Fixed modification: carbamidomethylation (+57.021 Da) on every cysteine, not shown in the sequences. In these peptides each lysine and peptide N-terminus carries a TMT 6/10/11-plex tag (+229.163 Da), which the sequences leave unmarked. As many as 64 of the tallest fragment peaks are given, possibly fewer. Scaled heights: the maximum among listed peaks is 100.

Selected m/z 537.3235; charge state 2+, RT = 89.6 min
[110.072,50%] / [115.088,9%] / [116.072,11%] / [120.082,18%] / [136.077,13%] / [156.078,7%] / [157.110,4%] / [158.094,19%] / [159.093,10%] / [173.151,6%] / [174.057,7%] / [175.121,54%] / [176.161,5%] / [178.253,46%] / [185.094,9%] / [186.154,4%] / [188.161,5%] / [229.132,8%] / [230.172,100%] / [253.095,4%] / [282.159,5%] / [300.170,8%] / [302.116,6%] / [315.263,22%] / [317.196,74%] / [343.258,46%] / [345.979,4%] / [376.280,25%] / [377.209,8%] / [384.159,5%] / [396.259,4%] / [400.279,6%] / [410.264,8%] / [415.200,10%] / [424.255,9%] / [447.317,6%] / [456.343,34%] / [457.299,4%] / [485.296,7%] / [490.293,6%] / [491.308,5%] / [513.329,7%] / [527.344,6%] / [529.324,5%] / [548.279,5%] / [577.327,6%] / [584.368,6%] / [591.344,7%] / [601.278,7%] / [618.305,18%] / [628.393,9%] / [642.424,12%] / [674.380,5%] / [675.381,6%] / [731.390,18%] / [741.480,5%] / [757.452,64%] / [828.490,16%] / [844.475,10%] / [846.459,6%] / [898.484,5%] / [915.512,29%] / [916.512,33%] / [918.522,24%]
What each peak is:
157.110: y1-H2O+
158.094: y1-NH3+
159.093: immonium W
175.121: y1+
229.132: y2-NH3+
230.172: cleaved tag
300.170: y3-NH3+
302.116: internal WD
315.263: a1+
317.196: y3+
343.258: b1+
415.200: y4-NH3+
456.343: b2+
601.278: y5-NH3+
618.305: y5+
642.424: b3+
731.390: y6+
757.452: b4+
828.490: b5+
Hits: {"LIWDAAR": "firm, 98%"}
Formula: C47[13C]4H81N12[15N]O12 | Calculated monoisotopic mass: 1072.6232 Da | Matched intensity: 53% | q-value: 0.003 | Protein match: Helix-turn-helix domain protein (Dhaf_4801, B8FZ44) | Position in protein: 90-96 | Neutral mass: 1072.632 Da | Residues the ladder does not order: none

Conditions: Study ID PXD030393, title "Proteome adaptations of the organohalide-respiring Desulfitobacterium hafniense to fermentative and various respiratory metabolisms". Biological source: Desulfitobacterium hafniense DCB-2. Sample conditions: strain: DCB-2; material: cells; extract: OFF-Gel peptide fraction; fraction: 05. The proteins were cleaved with trypsin. Instrument and fragmentation method: Orbitrap Fusion Lumos, HCD.